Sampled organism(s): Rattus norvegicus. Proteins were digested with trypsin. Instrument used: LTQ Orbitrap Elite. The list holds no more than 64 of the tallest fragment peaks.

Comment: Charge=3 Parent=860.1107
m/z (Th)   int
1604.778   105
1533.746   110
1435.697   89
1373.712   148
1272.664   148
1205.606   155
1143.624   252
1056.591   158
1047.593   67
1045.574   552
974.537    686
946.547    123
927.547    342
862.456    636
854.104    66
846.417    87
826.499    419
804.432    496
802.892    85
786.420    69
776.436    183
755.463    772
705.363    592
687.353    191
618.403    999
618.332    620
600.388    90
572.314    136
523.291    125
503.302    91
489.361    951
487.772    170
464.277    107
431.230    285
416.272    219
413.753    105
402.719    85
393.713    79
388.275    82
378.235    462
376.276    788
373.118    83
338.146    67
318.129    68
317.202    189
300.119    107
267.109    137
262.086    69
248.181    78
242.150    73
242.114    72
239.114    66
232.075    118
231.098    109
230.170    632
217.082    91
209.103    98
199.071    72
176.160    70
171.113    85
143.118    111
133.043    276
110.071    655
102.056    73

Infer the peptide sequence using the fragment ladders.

The neutral mass calculated from the precursor m/z 860.1107 and charge 3+ is 2577.310 Da.

y series, C-terminal end first, starting from the mass of water plus a proton (19.018):
y1 376.276: +357.258 = K(+229.16)
y2 489.361: +113.085 = L/I
y3 618.403: +129.042 = E
y4 755.463: +137.060 = H
y5 826.499: +71.036 = A
y6 927.547: +101.048 = T
y7 1056.591: +129.044 = E
y8 1143.624: +87.033 = S
y9 1272.664: +129.040 = E
y10 1373.712: +101.048 = T
y11 1533.746: +160.034 = C(+57.02)
y12 1604.778: +71.032 = A
Subtracting the last y ion from MH+: 973.54 = an unread stretch

b-ion ladder, read starting at the N-terminus, from a single proton (1.007):
b1 317.202: +316.195 = S with the terminal +229.16
b2 416.272: +99.070 = V
b3 503.302: +87.030 = S
b4 618.332: +115.030 = D
b5 705.363: +87.031 = S
b6 804.432: +99.069 = V
b8 974.537: +170.105 = tentatively A + V, or G + L/I, order unknown
b9 1045.574: +71.037 = A
b10 1205.606: +160.032 = C(+57.02)
b12 1435.697: +230.091 = tentatively E + T, or M + V, order unknown

Partial sequence: [TMT6plex]-SVSDSV<170.105>AC[Carbamidomethyl]TESETAHELK[TMT6plex]. L is written for L/I.

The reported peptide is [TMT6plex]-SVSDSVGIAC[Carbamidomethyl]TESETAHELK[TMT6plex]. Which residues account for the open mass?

170.105 = GI (calculated 170.106)
Whole peptide: calculated 2577.300 Da, measured 2577.310.

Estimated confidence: 0.99
Assignments: Imm-E = 102.056, Imm-H = 110.071, Imm-C(cam) = 133.043, int. GI-28 = 143.118, int. GI = 171.113, int. ES-18 = 199.071, int. AH = 209.103, int. ES = 217.082, cleaved tag = 230.170, int. TE = 231.098, int. AC[Carbamidomethyl] = 232.075, int. HE-28 = 239.114, int. GIA = 242.150, int. C[Carbamidomethyl]T = 262.086, int. HE = 267.109, int. TES-18 = 300.119, b(1) = 317.202, int. TES = 318.129, int. AHE = 338.146, y(1) = 376.276, y(4)^2+ = 378.235, a(2) = 388.275, y(5)^2+ = 413.753, b(2) = 416.272, y(6)^2+ = 464.277, y(2) = 489.361, b(3) = 503.302, y(8)^2+ = 572.314, y(3)-18 = 600.388, b(4) = 618.332, y(3) = 618.403, y(10)^2+ = 687.353, b(5) = 705.363, y(4) = 755.463, a(6) = 776.436, b(6)-18 = 786.420, y(12)^2+ = 802.892, b(6) = 804.432, y(5) = 826.499, precursor-18^3+ = 854.104, y(6) = 927.547, a(8) = 946.547, b(8) = 974.537, b(9) = 1045.574, y(7) = 1056.591, y(8) = 1143.624, b(10) = 1205.606, y(9) = 1272.664, y(10) = 1373.712, b(12) = 1435.697, y(11) = 1533.746, y(12) = 1604.778